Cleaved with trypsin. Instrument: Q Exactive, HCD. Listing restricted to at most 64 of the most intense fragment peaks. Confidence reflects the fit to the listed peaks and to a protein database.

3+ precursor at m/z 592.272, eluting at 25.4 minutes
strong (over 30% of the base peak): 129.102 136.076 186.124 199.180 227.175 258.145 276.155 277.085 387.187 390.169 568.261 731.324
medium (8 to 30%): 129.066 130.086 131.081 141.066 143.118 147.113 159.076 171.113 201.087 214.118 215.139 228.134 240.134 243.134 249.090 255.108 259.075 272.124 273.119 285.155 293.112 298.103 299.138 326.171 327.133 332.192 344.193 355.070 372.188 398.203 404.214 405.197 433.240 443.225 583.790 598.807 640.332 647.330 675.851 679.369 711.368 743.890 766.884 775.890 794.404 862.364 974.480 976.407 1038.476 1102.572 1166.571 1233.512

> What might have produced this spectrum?
GTNVAVGAENMYYEEK 0.99

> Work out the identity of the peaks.
129.102 = y1-H2O | 130.086 = y1-NH3 | 131.081 = a2 | 136.076 = immonium Y | 141.066 = b2-H2O | 147.113 = y1 | 159.076 = b2 | 228.134 = int(AVG) | 255.108 = b3-H2O | 258.145 = y2-H2O | 273.119 = b3 | 276.155 = y2 | 285.155 = int(NVA) | 344.193 = a4 | 372.188 = b4 | 387.187 = y3-H2O | 405.197 = y3 | 443.225 = b5 | 568.261 = y4 | 731.324 = y5 | 862.364 = y6 | 976.407 = y7 | 1233.512 = y10
Likely interfering peptide: LLEAAIKDM[+15.9949]ETITGQK [z=3] - 227.175 = b2 | 332.192 = y3 | 433.240 = y4 | 1038.476 = y9 | 1166.571 = y10